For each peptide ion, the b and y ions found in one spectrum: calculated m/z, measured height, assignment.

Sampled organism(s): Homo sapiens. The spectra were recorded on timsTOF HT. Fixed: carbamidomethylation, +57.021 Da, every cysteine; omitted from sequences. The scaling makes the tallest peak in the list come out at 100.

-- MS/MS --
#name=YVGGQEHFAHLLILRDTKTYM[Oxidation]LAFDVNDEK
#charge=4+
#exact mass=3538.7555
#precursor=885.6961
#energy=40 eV
Ion m/z,INTENSITY,annotation
263.139,62,b2
276.155,51,y2
391.182,31,y3
495.227,31,b9²⁺
505.225,30,y4
505.241,19,b5
563.757,56,b10²⁺
604.294,100,y5
620.299,92,b11²⁺
634.283,30,b6
676.841,64,b12²⁺
719.321,39,y6
731.332,42,y12²⁺
771.342,18,b7
845.903,24,y14²⁺
866.389,30,y7
918.410,46,b8
925.489,27,b16²⁺
937.426,31,y8
989.448,28,b9
1038.009,24,y17²⁺
1040.060,32,b18²⁺
1050.510,36,y9
1090.584,37,b19²⁺
1094.551,36,y18²⁺
1126.506,48,b10
1151.093,18,y19²⁺
1172.116,31,b20²⁺
1197.546,18,y10
1239.591,19,b11
1245.634,17,b21²⁺

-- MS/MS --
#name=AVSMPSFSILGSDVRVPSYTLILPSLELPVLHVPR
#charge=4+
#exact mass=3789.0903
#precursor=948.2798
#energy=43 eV
Ion m/z,INTENSITY,annotation
258.145,88,b3
272.172,88,y2
389.185,100,b4
409.256,82,y7²⁺
678.904,89,y12²⁺
872.459,66,b17²⁺
1356.800,58,y12
1547.789,86,b15

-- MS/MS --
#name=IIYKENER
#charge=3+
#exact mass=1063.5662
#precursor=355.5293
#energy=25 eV
Ion m/z,INTENSITY,annotation
418.204,51,y3
419.706,100,y6²⁺
547.247,97,y4
675.342,86,y5
838.405,50,y6

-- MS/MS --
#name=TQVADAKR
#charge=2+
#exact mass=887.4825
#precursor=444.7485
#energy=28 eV
Ion m/z,INTENSITY,annotation
230.114,11,b2
303.214,8,y2
329.182,4,b3
374.251,24,y3
400.219,6,b4
489.278,16,y4
560.315,56,y5
659.383,100,y6
787.442,10,y7

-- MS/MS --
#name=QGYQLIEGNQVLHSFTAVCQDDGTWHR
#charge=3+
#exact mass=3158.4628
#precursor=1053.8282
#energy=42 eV
Ion m/z,INTENSITY,annotation
477.209,39,b4
590.293,38,b5
656.326,40,y5
703.377,42,b6
723.315,65,y12²⁺
771.353,100,y6
1136.022,61,y19²⁺
1164.532,27,y20²⁺
1174.469,69,y9
1229.054,39,y21²⁺
1252.579,39,b22²⁺
1273.538,45,y10
1285.596,61,y22²⁺
1342.138,51,y23²⁺
1406.167,56,y24²⁺

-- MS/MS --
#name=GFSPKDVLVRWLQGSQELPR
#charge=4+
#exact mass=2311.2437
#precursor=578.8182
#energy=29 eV
Ion m/z,INTENSITY,annotation
272.172,52,y2
514.298,100,y4
632.304,95,b6
642.357,87,y5
699.898,48,b12²⁺
786.410,55,y7
835.954,59,b15²⁺
844.456,49,b8

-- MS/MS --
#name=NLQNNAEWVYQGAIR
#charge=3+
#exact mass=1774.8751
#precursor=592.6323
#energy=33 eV
Ion m/z,INTENSITY,annotation
288.203,25,y2
356.193,28,b3
359.240,11,y3
416.262,20,y4
496.769,19,y8²⁺
544.320,14,y5
584.279,20,b5
655.316,14,b6
707.383,100,y6
784.358,17,b7
806.452,17,y7
970.438,14,b8
992.531,16,y8
1069.506,15,b9
1121.574,9,y9
1420.697,12,y12

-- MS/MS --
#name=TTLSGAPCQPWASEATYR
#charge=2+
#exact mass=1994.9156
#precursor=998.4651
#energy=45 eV
Ion m/z,INTENSITY,annotation
403.219,52,b4
439.230,100,y3
460.240,52,b5
510.267,71,y4
531.277,38,b6
726.342,86,y6
797.379,45,y7
916.419,53,b9
1080.511,41,y9
1208.569,56,y10
1357.620,48,b13
1368.600,58,y11
1465.653,32,y12
1593.711,32,y14
1680.744,40,y15

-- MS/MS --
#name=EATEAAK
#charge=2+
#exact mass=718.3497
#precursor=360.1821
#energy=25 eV
Ion m/z,INTENSITY,annotation
218.150,85,y2
289.187,38,y3
302.135,83,b3
418.230,51,y4
519.277,56,y5
590.314,100,y6

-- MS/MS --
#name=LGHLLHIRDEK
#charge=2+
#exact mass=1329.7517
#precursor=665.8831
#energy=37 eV
Ion m/z,INTENSITY,annotation
391.182,88,y3
421.256,100,b4
534.340,42,b5
547.283,58,y4
660.367,41,y5
671.399,73,b6
797.426,79,y6
910.510,42,y7
940.584,55,b8
1023.595,42,y8

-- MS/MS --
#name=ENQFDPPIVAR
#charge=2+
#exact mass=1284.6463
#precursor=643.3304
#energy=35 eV
Ion m/z,INTENSITY,annotation
458.309,61,y4
519.220,100,b4
555.361,59,y5
652.414,90,y6
767.441,85,y7
914.509,57,y8